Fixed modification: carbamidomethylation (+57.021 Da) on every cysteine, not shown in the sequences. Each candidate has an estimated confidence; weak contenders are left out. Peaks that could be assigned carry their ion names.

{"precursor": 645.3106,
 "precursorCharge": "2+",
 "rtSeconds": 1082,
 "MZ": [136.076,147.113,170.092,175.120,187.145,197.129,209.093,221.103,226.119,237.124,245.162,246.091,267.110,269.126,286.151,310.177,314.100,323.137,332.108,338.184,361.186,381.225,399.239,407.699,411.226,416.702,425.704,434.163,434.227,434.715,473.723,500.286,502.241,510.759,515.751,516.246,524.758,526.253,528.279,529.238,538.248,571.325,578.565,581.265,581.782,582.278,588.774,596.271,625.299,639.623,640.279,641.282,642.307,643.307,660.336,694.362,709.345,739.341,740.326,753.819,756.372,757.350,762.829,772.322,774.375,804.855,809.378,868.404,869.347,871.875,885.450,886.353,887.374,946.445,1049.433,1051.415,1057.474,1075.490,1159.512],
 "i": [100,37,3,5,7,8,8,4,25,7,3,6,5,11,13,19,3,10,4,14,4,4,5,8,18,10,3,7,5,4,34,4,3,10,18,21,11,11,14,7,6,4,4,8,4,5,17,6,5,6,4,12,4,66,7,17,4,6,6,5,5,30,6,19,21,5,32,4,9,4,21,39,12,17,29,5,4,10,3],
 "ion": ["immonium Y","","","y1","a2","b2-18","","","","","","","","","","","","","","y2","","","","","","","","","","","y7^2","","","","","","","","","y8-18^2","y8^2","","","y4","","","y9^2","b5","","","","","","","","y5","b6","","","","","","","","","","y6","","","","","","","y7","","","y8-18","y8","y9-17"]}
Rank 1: ITEHDINEYR (confidence 99%)
Modifications: none | Molecular formula: C55H84N16O20 | Theoretical neutral mass: 1288.6048 Da | Mass error: +1.4 ppm | Cleavages seen: 8 of 9 | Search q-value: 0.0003 | Neutral mass: 1288.607 Da
Looks chimeric with: ERIEDNKYNMDDTYK [z=3] - 147.113 y1 | 286.151 b2 | 310.177 y2 | 399.239 b3 | 411.226 y3 | 526.253 y4 | 528.279 b4 | 641.282 y5 | 643.307 b5 | 757.350 b6 | 772.322 y6 | 885.450 b7 | 1049.433 y8

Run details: Experimental condition: organism: Plasmodium falciparum; strain: NF54; extract: streptavidin pull-down of biotinylated proteins; method: nanoLC-MS/MS Orbitrap Exploris 480 DDA positive mode. Proteolysis was carried out with trypsin. Note that fragmentation was by HCD.